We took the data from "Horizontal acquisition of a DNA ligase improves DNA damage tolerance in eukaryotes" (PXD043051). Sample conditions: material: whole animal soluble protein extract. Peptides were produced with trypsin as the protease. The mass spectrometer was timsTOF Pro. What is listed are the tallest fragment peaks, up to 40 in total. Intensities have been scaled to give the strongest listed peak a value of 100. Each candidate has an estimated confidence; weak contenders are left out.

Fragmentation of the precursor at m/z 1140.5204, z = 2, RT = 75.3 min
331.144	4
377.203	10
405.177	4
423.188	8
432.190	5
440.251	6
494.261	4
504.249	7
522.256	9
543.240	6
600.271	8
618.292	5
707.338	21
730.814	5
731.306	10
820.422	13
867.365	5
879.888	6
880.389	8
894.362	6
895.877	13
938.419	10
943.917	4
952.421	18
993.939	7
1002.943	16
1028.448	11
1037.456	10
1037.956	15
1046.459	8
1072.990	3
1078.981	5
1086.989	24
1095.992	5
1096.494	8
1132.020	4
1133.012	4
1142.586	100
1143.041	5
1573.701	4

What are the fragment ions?
377.203  y4
707.338  y7
820.422  y8
543.240  b5
731.306  b7
894.362  b8
730.814  b13++
1573.701  b14
867.365  b15++
895.877  b16++
952.421  b17++
1002.943  b18++
1046.459  b19++
1095.992  b20++
1096.494  y20-NH3++
993.939  b18-H2O++
1037.456  b19-H2O++
1086.989  b20-H2O++
331.144  internal IC[+57.0215]G
432.190  internal C[+57.0215]GIT
1037.956  b19-H2O++ isotope

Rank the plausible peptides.
ADQEVGMYSHDNIIC[+57.0215]GITSVA, probability 99%